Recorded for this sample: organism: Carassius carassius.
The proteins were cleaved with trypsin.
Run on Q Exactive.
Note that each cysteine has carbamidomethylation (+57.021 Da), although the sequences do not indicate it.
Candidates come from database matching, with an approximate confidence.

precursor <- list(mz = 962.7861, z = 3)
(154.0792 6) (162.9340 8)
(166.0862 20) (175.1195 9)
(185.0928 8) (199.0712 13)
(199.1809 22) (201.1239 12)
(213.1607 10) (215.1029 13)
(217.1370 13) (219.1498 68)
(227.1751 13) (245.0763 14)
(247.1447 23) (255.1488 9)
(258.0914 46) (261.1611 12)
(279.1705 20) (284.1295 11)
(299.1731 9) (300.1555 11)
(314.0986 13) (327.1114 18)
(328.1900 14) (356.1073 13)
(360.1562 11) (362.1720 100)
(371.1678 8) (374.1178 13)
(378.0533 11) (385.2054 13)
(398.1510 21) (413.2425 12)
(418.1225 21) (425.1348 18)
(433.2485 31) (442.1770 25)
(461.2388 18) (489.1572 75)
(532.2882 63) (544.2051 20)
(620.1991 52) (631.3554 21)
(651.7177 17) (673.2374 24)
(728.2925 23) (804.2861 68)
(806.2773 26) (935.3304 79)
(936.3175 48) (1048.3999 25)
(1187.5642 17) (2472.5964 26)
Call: FVDVLGLEDESLSGVPSPCCAMMLLF
Confidence in the match: about even, 60%
Could also be: none found
Explained peaks: y1 = 166.0862, a2 = 219.1498, b2 = 247.1447, y2-H2O = 261.1611, y2 = 279.1705, internal-GLE = 300.1555, internal-DVL = 328.1900, internal-EDE-H2O = 356.1073, b3 = 362.1720, internal-EDE = 374.1178, internal-DVLG = 385.2054, internal-LGLE = 413.2425, internal-PCC = 418.1225, a4 = 433.2485, internal-PSPC = 442.1770, b4 = 461.2388, internal-PCCA = 489.1572, internal-PCCAM = 620.1991